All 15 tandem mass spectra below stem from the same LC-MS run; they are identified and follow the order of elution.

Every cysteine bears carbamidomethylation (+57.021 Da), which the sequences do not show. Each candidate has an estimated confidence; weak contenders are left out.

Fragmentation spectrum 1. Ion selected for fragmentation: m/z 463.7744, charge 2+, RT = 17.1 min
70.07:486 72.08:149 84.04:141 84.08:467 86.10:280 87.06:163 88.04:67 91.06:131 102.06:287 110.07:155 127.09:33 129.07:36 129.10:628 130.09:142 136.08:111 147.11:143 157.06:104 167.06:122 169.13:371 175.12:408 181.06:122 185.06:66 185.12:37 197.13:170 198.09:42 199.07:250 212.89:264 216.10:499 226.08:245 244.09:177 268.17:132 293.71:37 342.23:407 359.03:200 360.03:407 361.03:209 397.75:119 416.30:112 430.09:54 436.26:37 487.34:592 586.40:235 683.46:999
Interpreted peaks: 175.12 -> y1 +R, 416.30 -> y3 +IK, 487.34 -> y4 +A, 586.40 -> y5 +V, 293.71 -> y5 2+, 683.46 -> y6 +P, 342.23 -> y6 2+, 244.09 -> b2 +NE, 397.75 -> y7-H2O 2+, 226.08 -> b2-H2O, 87.06 -> a1, 216.10 -> a2, 169.13 -> internal-PV-CO, 197.13 -> internal-PV, 268.17 -> internal-PVA, 70.07 -> imm P, 72.08 -> imm V, 84.04 -> imm E-H2O, 84.08 -> imm K-NH3, 86.10 -> imm L/I, 102.06 -> imm E
Candidate: NEPVAIKR
P(correct): 98%
Other contenders: none in contention
Calculated mass: 925.5345 Da; Bond coverage: 5 of 7; Measured neutral mass: 925.534 Da

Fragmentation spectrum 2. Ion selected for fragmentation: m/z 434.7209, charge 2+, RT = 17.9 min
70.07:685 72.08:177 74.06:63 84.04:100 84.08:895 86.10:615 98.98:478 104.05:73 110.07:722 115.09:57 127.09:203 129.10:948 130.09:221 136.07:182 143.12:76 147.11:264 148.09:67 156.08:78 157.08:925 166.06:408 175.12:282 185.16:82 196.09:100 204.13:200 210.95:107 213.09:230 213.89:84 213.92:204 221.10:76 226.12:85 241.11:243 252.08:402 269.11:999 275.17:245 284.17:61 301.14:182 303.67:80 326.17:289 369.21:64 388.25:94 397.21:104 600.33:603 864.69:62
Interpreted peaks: 147.11 -> y1 +K, 204.13 -> y2 +G, 275.17 -> y3 +A, 388.25 -> y4 +L, 600.33 -> y6 +PD, 269.11 -> b2 +MH, 129.10 -> y1-H2O, 130.09 -> y1-NH3, 241.11 -> a2, 213.09 -> internal-PD, 326.17 -> internal-PDL, 397.21 -> internal-PDLA, 70.07 -> imm P, 84.08 -> imm K-NH3, 86.10 -> imm L/I, 104.05 -> imm M, 110.07 -> imm H
Candidate: MHPDLAGK
P(correct): 99%
Other contenders: none in contention
Calculated mass: 867.4273 Da; Bond coverage: 5 of 7; Measured neutral mass: 867.427 Da

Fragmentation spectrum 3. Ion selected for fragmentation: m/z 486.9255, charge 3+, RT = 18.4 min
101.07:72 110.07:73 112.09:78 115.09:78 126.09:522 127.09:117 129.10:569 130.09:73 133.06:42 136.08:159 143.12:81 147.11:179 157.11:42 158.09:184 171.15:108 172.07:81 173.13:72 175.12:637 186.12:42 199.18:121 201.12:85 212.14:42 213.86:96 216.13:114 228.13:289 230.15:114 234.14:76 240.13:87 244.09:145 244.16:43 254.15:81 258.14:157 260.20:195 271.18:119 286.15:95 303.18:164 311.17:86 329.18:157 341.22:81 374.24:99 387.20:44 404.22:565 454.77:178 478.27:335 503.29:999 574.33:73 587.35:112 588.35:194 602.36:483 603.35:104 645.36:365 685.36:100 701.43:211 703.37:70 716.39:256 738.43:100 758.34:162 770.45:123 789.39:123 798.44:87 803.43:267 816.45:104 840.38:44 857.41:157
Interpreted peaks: 175.12 -> y1 +R, 303.18 -> y3 +GA, 404.22 -> y4 +T, 503.29 -> y5 +V, 602.36 -> y6 +V, 701.43 -> y7 +V, 216.13 -> b2 +SK, 758.34 -> b7, 857.41 -> b8 +V, 157.11 -> y1-H2O, 158.09 -> y1-NH3, 286.15 -> y3-NH3, 387.20 -> y4-NH3, 798.44 -> y8-NH3, 840.38 -> b8-NH3, 240.13 -> internal-VTG-H2O, 258.14 -> internal-VTG, 329.18 -> internal-VTGA, 101.07 -> imm Q, 112.09 -> imm R-NH3
Candidate: SKDQQGNVVVTGAR
P(correct): 98%
Other contenders: none in contention
Calculated mass: 1457.7587 Da; Bond coverage: 7 of 13; Measured neutral mass: 1457.755 Da

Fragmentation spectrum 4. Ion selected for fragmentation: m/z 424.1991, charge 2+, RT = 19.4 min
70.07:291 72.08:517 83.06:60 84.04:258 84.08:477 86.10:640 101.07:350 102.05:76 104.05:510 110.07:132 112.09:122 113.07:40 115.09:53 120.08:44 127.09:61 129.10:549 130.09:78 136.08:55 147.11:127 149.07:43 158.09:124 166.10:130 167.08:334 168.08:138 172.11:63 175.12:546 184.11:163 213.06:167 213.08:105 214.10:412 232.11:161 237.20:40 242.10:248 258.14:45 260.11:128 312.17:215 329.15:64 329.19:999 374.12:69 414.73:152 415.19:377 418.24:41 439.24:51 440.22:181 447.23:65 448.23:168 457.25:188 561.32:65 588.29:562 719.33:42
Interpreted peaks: 175.12 -> y1 +R, 329.19 -> y3 +PG, 457.25 -> y4 +Q, 588.29 -> y5 +M, 719.33 -> y6 +M, 260.11 -> b2 +QM, 158.09 -> y1-NH3, 312.17 -> y3-NH3, 439.24 -> y4-H2O, 440.22 -> y4-NH3, 242.10 -> b2-H2O, 374.12 -> b3-NH3, 101.07 -> a1, 232.11 -> a2, 415.19 -> precursor-H2O 2+, 70.07 -> imm P, 84.04 -> imm Q-NH3, 104.05 -> imm M, 112.09 -> imm R-NH3
Candidate: QMMQPGR
P(correct): 99%
Other contenders: none in contention
Calculated mass: 846.3840 Da; Bond coverage: 5 of 6; Measured neutral mass: 846.384 Da

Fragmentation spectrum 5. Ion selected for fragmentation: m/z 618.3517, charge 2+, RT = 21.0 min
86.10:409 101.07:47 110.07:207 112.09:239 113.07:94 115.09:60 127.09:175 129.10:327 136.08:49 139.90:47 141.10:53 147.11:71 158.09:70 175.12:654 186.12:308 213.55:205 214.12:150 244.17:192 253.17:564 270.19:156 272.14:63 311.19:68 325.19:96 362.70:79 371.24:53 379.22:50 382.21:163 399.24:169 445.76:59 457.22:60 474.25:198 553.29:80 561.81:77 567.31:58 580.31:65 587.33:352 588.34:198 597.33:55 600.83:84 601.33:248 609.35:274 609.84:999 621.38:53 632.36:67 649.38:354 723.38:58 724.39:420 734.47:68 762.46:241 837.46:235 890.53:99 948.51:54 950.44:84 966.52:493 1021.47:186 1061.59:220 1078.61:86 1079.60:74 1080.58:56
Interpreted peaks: 175.12 -> y1 +R, 474.25 -> y4 +QGN, 587.33 -> y5 +I, 724.39 -> y6 +H, 362.70 -> y6 2+, 837.46 -> y7 +L, 966.52 -> y8 +E, 561.81 -> y9 2+ +R, 270.19 -> b2 +LR, 399.24 -> b3 +E, 649.38 -> b5 +LH, 325.19 -> b5 2+, 762.46 -> b6 +I, 890.53 -> b7 +Q, 445.76 -> b7 2+, 1061.59 -> b9 +GN, 158.09 -> y1-NH3, 272.14 -> y2-NH3, 457.22 -> y4-NH3, 948.51 -> y8-H2O, 553.29 -> y9-NH3 2+, 253.17 -> b2-NH3, 382.21 -> b3-NH3, 632.36 -> b5-NH3, 371.24 -> a3, 621.38 -> a5, 734.47 -> a6, 609.35 -> precursor-H2O 2+, 609.84 -> precursor-NH3 2+, 86.10 -> imm L/I, 101.07 -> imm Q, 110.07 -> imm H, 112.09 -> imm R-NH3
Candidate: LRELHIQGNR
P(correct): 99%
Other contenders: none in contention
Calculated mass: 1234.6895 Da; Bond coverage: 8 of 9; Measured neutral mass: 1234.689 Da

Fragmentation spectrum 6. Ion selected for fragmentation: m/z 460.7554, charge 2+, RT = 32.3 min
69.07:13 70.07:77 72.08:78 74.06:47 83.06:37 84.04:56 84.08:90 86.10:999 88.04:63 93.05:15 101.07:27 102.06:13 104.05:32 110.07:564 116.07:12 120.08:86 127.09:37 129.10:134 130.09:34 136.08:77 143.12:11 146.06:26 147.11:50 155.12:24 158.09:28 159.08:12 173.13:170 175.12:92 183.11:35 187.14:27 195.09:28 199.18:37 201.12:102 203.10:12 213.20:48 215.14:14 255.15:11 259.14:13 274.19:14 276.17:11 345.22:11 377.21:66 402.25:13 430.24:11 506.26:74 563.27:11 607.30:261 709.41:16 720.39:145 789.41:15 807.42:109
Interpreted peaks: 175.12 -> y1 +R, 276.17 -> y2 +T, 377.21 -> y3 +T, 506.26 -> y4 +E, 607.30 -> y5 +T, 720.39 -> y6 +I, 807.42 -> y7 +S, 201.12 -> b2 +LS, 158.09 -> y1-NH3, 259.14 -> y2-NH3, 789.41 -> y7-H2O, 183.11 -> b2-H2O, 173.13 -> a2, 187.14 -> internal-IT-CO, 203.10 -> internal-TT, 215.14 -> internal-IT, 74.06 -> imm T, 84.04 -> imm E-H2O, 86.10 -> imm L/I, 102.06 -> imm E
Candidate: LSITETTR
P(correct): 99%
Other contenders: none in contention
Calculated mass: 919.4975 Da; Bond coverage: 7 of 7; Measured neutral mass: 919.496 Da

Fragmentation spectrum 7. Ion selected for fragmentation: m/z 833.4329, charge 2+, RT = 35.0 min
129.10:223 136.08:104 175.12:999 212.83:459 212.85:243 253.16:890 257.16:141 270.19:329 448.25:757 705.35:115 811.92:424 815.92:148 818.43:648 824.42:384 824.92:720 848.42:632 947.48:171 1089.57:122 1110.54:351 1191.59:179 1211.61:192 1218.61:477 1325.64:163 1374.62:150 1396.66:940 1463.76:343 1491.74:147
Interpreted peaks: 175.12 -> y1 +R, 448.25 -> y4 +SSV, 705.35 -> y6 +QE, 818.43 -> y7 +L, 947.48 -> y8 +E, 1110.54 -> y9 +Y, 1211.61 -> y10 +T, 1325.64 -> y11 +N, 1396.66 -> y12 +A, 270.19 -> b2 +LR, 848.42 -> b7, 1089.57 -> b9 +LQ, 1218.61 -> b10 +E, 1491.74 -> b13 +SSV, 257.16 -> y2-NH3, 253.16 -> b2-NH3, 1463.76 -> a13, 824.42 -> precursor-H2O 2+, 824.92 -> precursor-NH3 2+, 136.08 -> imm Y
Candidate: LRANTYELQESSVR
P(correct): 99%
Other contenders: none in contention
Calculated mass: 1664.8482 Da; Bond coverage: 10 of 13; Measured neutral mass: 1664.851 Da

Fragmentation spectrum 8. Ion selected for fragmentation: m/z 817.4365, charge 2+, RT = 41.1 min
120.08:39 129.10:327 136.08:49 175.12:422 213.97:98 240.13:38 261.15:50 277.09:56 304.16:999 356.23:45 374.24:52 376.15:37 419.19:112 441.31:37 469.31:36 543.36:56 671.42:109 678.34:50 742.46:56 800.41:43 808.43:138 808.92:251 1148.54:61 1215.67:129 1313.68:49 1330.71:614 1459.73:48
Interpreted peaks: 175.12 -> y1 +R, 304.16 -> y2 +E, 419.19 -> y3 +D, 356.23 -> b4, 469.31 -> b5 +I, 1215.67 -> b11, 1330.71 -> b12 +D, 1148.54 -> y9-NH3, 1313.68 -> b12-NH3, 441.31 -> a5, 808.43 -> precursor-H2O 2+, 808.92 -> precursor-NH3 2+, 120.08 -> imm F
Candidate: KGVAINFITRDDER
P(correct): 90%
Other contenders: none in contention
Calculated mass: 1632.8584 Da; Bond coverage: 5 of 13; Measured neutral mass: 1632.858 Da

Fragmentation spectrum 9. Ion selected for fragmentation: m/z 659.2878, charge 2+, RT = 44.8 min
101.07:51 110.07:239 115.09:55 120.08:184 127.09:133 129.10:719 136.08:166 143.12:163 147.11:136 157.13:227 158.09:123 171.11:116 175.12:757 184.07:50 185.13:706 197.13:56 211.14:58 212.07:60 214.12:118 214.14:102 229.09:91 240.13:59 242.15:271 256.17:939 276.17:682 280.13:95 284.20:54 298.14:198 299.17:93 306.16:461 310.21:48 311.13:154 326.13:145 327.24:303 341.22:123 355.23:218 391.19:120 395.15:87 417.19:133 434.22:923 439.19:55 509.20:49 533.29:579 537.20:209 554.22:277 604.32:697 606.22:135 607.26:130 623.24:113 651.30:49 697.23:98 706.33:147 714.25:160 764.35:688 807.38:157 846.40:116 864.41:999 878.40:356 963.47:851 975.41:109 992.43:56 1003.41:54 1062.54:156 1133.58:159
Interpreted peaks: 175.12 -> y1 +R, 306.16 -> y2 +M, 434.22 -> y3 +Q, 533.29 -> y4 +V, 604.32 -> y5 +A, 764.35 -> y6 +C, 878.40 -> y7 +N, 326.13 -> b3 +[Gln->pyro-Glu]-QDV, 554.22 -> b5 +NN, 714.25 -> b6 +C, 158.09 -> y1-NH3, 417.19 -> y3-NH3, 975.41 -> y8-NH3, 537.20 -> b5-NH3, 697.23 -> b6-NH3, 298.14 -> a3, 299.17 -> internal-AVQ, 101.07 -> imm Q
Candidate: [Gln->pyro-Glu]-QDVNNCAVQMR
P(correct): 99%
Other contenders: none in contention
Calculated mass: 1316.5602 Da; Bond coverage: 8 of 10; Measured neutral mass: 1316.561 Da

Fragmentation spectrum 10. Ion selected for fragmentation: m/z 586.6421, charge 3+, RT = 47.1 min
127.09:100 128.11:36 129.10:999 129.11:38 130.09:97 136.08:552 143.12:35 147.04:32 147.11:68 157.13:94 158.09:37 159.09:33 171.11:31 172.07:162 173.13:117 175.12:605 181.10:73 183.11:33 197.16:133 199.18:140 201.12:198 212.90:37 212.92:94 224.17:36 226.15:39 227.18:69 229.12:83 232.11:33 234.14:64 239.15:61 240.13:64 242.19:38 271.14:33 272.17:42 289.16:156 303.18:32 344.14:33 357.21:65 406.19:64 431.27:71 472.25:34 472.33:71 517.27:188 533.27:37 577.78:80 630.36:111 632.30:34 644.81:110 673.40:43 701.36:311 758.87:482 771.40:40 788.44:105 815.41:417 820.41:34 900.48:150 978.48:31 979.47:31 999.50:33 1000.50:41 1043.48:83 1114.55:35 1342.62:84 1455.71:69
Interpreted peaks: 175.12 -> y1 +R, 517.27 -> y4 +NLD, 632.30 -> y5 +D, 644.81 -> y11 2+, 701.36 -> y12 2+ +I, 758.87 -> y13 2+ +D, 815.41 -> y14 2+ +L, 242.19 -> b2 +KL, 357.21 -> b3 +D, 158.09 -> y1-NH3, 1043.48 -> y9-NH3, 224.17 -> b2-H2O, 344.14 -> internal-DID, 129.11 -> imm R
Candidate: KLDIDLSNARDNLDR
P(correct): 99%
Other contenders: none in contention
Calculated mass: 1756.9068 Da; Bond coverage: 7 of 14; Measured neutral mass: 1756.904 Da

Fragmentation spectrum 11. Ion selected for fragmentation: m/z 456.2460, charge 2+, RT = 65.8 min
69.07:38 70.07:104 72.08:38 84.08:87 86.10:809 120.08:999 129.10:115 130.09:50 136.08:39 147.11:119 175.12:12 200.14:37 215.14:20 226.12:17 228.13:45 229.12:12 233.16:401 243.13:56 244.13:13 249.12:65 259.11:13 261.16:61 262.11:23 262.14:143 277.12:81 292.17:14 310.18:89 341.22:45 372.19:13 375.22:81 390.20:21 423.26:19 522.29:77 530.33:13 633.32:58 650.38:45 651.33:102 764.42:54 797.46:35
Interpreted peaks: 147.11 -> y1 +K, 262.14 -> y2 +D, 375.22 -> y3 +I, 522.29 -> y4 +F, 651.33 -> y5 +E, 764.42 -> y6 +L, 261.16 -> b2 +FL, 390.20 -> b3 +E, 129.10 -> y1-H2O, 130.09 -> y1-NH3, 244.13 -> y2-H2O, 633.32 -> y5-H2O, 372.19 -> b3-H2O, 233.16 -> a2, 215.14 -> internal-LE-CO, 229.12 -> internal-ID, 243.13 -> internal-LE, 249.12 -> internal-EF-CO, 259.11 -> internal-EF-H2O, 277.12 -> internal-EF, 84.08 -> imm K-NH3, 86.10 -> imm L/I, 120.08 -> imm F
Candidate: FLEFIDK
P(correct): 99%
Other contenders: none in contention
Calculated mass: 910.4800 Da; Bond coverage: 6 of 6; Measured neutral mass: 910.477 Da

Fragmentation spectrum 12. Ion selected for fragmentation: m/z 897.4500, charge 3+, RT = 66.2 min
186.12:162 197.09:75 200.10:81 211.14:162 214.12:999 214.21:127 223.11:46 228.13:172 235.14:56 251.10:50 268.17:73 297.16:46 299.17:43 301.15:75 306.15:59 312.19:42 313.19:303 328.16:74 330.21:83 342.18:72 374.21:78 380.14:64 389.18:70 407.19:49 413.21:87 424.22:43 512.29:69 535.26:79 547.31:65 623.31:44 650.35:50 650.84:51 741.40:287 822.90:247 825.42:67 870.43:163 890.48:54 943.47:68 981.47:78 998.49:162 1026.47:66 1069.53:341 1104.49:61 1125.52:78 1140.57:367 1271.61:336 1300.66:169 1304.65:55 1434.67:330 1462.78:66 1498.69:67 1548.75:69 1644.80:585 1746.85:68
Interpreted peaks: 547.31 -> y5, 870.43 -> y8 +EGH, 998.49 -> y9 +Q, 1069.53 -> y10 +A, 535.26 -> y10 2+, 1140.57 -> y11 +A, 1271.61 -> y12 +M, 1434.67 -> y13 +Y, 1644.80 -> y15 +PL, 822.90 -> y15 2+, 214.12 -> b2 +VN, 313.19 -> b3 +V, 512.29 -> b5 +QA, 741.40 -> b7 +QT, 981.47 -> y9-NH3, 197.09 -> b2-NH3, 424.22 -> b4-NH3, 623.31 -> b6-NH3, 186.12 -> a2, 200.10 -> internal-QA, 211.14 -> internal-PL, 228.13 -> internal-VQ, 299.17 -> internal-VQA, 301.15 -> internal-AQT, 306.15 -> internal-TGF, 312.19 -> internal-TPL, 328.16 -> internal-QAQ, 342.18 -> internal-NVQ, 374.21 -> internal-PLY, 407.19 -> internal-TGFT, 413.21 -> internal-NVQA
Candidate: VNVQAQTGFTPLYMAAQEGHSDVVK
P(correct): 99%
Other contenders: none in contention
Calculated mass: 2689.3170 Da; Bond coverage: 12 of 24; Measured neutral mass: 2689.328 Da

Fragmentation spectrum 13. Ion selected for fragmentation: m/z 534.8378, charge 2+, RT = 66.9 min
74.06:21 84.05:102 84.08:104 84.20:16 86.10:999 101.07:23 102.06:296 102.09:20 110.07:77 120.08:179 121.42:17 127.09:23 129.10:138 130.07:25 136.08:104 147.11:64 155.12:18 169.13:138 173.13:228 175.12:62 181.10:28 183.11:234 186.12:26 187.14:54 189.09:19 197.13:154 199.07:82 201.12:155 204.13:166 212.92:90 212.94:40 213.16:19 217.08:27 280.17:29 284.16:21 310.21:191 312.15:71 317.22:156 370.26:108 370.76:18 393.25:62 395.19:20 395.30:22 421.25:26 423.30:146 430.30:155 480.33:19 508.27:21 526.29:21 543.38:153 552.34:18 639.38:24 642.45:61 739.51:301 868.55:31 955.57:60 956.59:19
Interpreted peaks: 147.11 -> y1 +K, 204.13 -> y2 +G, 317.22 -> y3 +L, 430.30 -> y4 +L, 543.38 -> y5 +L, 642.45 -> y6 +V, 739.51 -> y7 +P, 370.26 -> y7 2+, 868.55 -> y8 +E, 955.57 -> y9 +S, 201.12 -> b2 +LS, 526.29 -> b5 +EPV, 639.38 -> b6 +L, 129.10 -> y1-H2O, 186.12 -> y2-H2O, 183.11 -> b2-H2O, 312.15 -> b3-H2O, 508.27 -> b5-H2O, 173.13 -> a2, 169.13 -> internal-PV-CO, 189.09 -> internal-SE-CO, 197.13 -> internal-PV, 199.07 -> internal-SE-H2O, 213.16 -> internal-VL, 217.08 -> internal-SE, 310.21 -> internal-PVL, 423.30 -> internal-PVLL, 84.05 -> imm E-H2O, 84.08 -> imm K-NH3, 86.10 -> imm L/I, 102.06 -> imm E
Candidate: LSEPVLLLGK
P(correct): 99%
Other contenders: none in contention
Calculated mass: 1067.6590 Da; Bond coverage: 9 of 9; Measured neutral mass: 1067.661 Da

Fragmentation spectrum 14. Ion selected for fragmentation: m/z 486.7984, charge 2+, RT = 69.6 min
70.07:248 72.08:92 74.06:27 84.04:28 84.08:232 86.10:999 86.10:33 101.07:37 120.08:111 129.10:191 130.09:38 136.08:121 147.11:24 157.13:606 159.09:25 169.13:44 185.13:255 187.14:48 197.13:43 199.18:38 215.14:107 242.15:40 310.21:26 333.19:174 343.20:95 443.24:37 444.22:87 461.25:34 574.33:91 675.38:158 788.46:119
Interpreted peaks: 147.11 -> y1 +K, 333.19 -> y2 +W, 461.25 -> y3 +Q, 574.33 -> y4 +L, 675.38 -> y5 +T, 788.46 -> y6 +L, 185.13 -> b2 +AL, 129.10 -> y1-H2O, 130.09 -> y1-NH3, 443.24 -> y3-H2O, 444.22 -> y3-NH3, 157.13 -> a2, 187.14 -> internal-LT-CO, 197.13 -> internal-LT-H2O, 215.14 -> internal-LT, 242.15 -> internal-LQ, 343.20 -> internal-TLQ, 74.06 -> imm T, 84.04 -> imm Q-NH3, 84.08 -> imm K-NH3, 86.10 -> imm L/I, 101.07 -> imm Q, 159.09 -> imm W
Candidate: ALLTLQWK
P(correct): 99%
Other contenders: none in contention
Calculated mass: 971.5804 Da; Bond coverage: 6 of 7; Measured neutral mass: 971.582 Da

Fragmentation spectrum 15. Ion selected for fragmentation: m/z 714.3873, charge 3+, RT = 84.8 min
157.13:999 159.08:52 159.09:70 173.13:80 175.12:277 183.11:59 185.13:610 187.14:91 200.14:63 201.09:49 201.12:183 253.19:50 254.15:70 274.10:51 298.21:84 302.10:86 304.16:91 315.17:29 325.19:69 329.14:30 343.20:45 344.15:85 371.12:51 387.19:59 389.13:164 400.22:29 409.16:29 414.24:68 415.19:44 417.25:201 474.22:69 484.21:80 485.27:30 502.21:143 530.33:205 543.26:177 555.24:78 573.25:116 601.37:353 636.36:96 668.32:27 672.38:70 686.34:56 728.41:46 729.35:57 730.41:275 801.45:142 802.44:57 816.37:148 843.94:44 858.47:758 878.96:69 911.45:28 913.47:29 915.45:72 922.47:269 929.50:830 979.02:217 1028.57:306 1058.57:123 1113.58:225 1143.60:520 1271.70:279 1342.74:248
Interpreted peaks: 175.12 -> y1 +R, 304.16 -> y2 +E, 417.25 -> y3 +L, 530.33 -> y4 +L, 601.37 -> y5 +A, 730.41 -> y6 +E, 801.45 -> y7 +A, 858.47 -> y8 +G, 929.50 -> y9 +A, 1028.57 -> y10 +V, 1143.60 -> y11 +D, 1271.70 -> y12 +K, 636.36 -> y12 2+, 1342.74 -> y13 +A, 728.41 -> y14 2+ +L, 878.96 -> y17 2+ +ADD, 922.47 -> y18 2+ +S, 979.02 -> y19 2+ +I, 185.13 -> b2 +AI, 298.21 -> b3 +I, 686.34 -> b7, 1113.58 -> b11, 400.22 -> y3-NH3, 913.47 -> y18-H2O 2+, 668.32 -> b7-H2O, 157.13 -> a2, 159.08 -> internal-SA, 173.13 -> internal-IS-CO, 183.11 -> internal-IS-H2O, 200.14 -> internal-AK, 201.09 -> internal-AE, 201.12 -> internal-IS, 274.10 -> internal-SAD, 302.10 -> internal-ADD, 315.17 -> internal-AKD, 329.14 -> internal-AGAE, 343.20 -> internal-KDV, 344.15 -> internal-DDL, 387.19 -> internal-ISAD, 389.13 -> internal-SADD, 414.24 -> internal-AKDV
Candidate: AIISADDLAKDVAGAEALLER
P(correct): 99%
Other contenders: none in contention
Calculated mass: 2140.1376 Da; Bond coverage: 17 of 20; Measured neutral mass: 2140.140 Da

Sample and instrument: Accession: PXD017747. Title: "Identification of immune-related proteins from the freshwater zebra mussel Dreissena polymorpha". Organism: Dreissena polymorpha. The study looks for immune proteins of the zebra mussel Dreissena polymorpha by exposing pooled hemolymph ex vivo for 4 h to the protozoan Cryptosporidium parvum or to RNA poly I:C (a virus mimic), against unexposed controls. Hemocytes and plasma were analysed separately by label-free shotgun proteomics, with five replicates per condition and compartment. Proteins were cut into peptides with trypsin. The experiment used Q Exactive HF as its mass spectrometer.